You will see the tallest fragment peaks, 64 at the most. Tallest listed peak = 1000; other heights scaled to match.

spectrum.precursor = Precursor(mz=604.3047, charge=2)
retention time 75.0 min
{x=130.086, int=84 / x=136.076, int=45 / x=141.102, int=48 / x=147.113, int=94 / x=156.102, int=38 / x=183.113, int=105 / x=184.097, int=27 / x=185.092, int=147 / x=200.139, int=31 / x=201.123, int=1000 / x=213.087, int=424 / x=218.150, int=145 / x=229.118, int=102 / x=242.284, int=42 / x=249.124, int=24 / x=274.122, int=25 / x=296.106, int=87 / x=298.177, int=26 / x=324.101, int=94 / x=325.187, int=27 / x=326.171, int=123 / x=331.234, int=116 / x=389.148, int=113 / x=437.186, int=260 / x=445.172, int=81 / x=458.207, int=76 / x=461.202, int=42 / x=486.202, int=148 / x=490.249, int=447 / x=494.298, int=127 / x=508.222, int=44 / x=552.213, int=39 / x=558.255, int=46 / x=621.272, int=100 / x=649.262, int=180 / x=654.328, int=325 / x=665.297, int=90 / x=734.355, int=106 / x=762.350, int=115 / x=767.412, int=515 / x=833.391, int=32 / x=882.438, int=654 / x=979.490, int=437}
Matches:
#1 DLPDLC[+57.0215]YLAK, almost certain, 99%
Mods: carbamidomethylation on C6
Matched intensity: 87%
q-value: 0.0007
From protein: Titin (Ttn, A2ASS6)
Position in protein: 21775-21784
Taxon: Mus musculus
Residues the ladder does not order: D1-L2
Marked peaks: 130.09 y1-NH3, 136.08 Imm-Y, 147.11 y1, 185.09 int PD-CO, 200.14 y2-H2O, 201.12 a2, 213.09 int PD, 218.15 y2, 229.12 b2, 274.12 int LC[+57.0215], 296.11 int C[+57.0215]Y-CO, 298.18 a3, 324.10 int C[+57.0215]Y, 326.17 b3, 331.23 y3, 389.15 int DLC[+57.0215], 437.19 int LC[+57.0215]Y, 486.20 int PDLC[+57.0215], 490.25 y8^2+, 494.30 y4, 508.22 int C[+57.0215]YLA, 552.21 int DLC[+57.0215]Y, 649.26 int PDLC[+57.0215]Y, 654.33 y5, 762.35 int PDLC[+57.0215]YL, 767.41 y6, 882.44 y7, 979.49 y8

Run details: The sample originates from Mus musculus. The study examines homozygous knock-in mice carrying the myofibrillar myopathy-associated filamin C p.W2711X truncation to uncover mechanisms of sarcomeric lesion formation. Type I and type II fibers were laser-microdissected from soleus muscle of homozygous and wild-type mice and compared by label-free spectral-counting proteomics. Recorded for this sample: material: soleus muscle fiber sarcoplasm, laser-microdissected; extract: tryptic digest. The protein sample was treated with trypsin for digestion. The instrument in this experiment was Q Exactive.